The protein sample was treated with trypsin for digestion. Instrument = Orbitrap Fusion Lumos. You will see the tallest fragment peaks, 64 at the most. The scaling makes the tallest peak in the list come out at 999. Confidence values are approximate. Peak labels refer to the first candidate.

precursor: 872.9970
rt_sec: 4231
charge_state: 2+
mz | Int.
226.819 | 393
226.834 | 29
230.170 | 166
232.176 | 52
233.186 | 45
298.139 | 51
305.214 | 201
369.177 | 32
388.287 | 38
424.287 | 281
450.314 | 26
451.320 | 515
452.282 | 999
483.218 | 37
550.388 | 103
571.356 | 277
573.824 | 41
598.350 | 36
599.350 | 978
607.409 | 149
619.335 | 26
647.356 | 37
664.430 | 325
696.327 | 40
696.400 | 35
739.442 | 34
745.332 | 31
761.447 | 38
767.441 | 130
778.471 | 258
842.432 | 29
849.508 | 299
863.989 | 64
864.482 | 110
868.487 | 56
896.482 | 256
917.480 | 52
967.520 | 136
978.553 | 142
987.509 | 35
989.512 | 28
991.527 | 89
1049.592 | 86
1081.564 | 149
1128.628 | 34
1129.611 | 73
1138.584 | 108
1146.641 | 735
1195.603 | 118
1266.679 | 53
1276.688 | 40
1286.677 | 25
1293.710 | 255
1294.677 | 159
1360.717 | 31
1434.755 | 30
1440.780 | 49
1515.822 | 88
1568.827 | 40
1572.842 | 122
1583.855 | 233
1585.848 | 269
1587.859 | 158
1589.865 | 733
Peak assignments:
- 298.139: PAE internal
- 305.214: tag ion
- 369.177: PAEA internal
- 424.287: a1
- 451.320: y1
- 452.282: b1
- 483.218: PAEAN internal
- 550.388: y2
- 571.356: a2
- 573.824: y9++
- 599.350: b2
- 607.409: y3
- 647.356: y10++
- 664.430: y4
- 696.400: b3
- 739.442: a4
- 761.447: y5-NH3
- 767.441: b4
- 778.471: y5
- 849.508: y6
- 863.989: precursor-H2O++
- 864.482: precursor-NH3++
- 868.487: a5
- 896.482: b5
- 967.520: b6
- 978.553: y7
- 1049.592: y8
- 1081.564: b7
- 1128.628: y9-H2O
- 1129.611: y9-NH3
- 1138.584: b8
- 1146.641: y9
- 1195.603: b9
- 1266.679: a10
- 1293.710: y10
- 1294.677: b10
Best match: [TMTpro]-FFPAEANGGVK[TMTpro], 0.99
PTMs: a TMTpro tag on the N-terminus and a TMTpro tag on K11 | Formula: C69[13C]14H127N15[15N]4O21 | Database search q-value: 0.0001